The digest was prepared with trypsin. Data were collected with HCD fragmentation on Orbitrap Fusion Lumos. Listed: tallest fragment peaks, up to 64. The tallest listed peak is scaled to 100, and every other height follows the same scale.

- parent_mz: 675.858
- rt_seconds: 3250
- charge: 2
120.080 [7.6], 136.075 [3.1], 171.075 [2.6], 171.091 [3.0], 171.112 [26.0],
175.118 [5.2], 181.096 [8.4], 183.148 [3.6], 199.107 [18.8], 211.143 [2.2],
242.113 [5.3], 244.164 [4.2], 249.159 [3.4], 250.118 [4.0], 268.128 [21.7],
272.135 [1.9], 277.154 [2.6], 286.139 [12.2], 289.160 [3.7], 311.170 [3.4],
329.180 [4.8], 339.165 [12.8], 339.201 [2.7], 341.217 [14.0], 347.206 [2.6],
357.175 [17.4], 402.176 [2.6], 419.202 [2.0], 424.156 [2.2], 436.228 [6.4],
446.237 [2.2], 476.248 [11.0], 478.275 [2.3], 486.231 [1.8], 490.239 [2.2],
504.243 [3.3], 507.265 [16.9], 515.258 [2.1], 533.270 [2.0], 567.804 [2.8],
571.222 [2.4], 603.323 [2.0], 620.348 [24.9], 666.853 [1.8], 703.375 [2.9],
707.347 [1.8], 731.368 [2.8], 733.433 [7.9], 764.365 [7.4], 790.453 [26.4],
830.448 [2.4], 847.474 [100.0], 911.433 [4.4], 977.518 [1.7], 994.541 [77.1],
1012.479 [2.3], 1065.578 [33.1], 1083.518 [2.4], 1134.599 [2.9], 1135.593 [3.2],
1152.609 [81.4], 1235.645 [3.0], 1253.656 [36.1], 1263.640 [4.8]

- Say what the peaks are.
  175.12 = y1, 289.16 = y2, 436.23 = y3, 507.27 = y4, 620.35 = y5, 733.43 = y6, 790.45 = y7, 847.47 = y8, 994.54 = y9, 1065.58 = y10, 1152.61 = y11, 1253.66 = y12, 199.11 = b2, 286.14 = b3, 357.18 = b4, 504.24 = b5, 731.37 = b8, 272.14 = y2-NH3, 419.20 = y3-NH3, 490.24 = y4-NH3, 603.32 = y5-NH3, 830.45 = y8-NH3, 977.52 = y9-NH3, 1134.60 = y11-H2O, 1135.59 = y11-NH3, 567.80 = y11-H2O²⁺, 1235.65 = y12-H2O, 181.10 = b2-H2O, 268.13 = b3-H2O, 339.17 = b4-H2O, 486.23 = b5-H2O, 171.11 = a2, 329.18 = a4, 476.25 = a5, 703.38 = a8, 666.85 = prec-H2O²⁺, 341.22 = internal-GGII, 446.24 = internal-IAFN, 120.08 = F immonium

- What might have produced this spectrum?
  1. PTSAFGGIIAFNR - near certain

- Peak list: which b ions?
  b2, b3, b4, b5 and b8.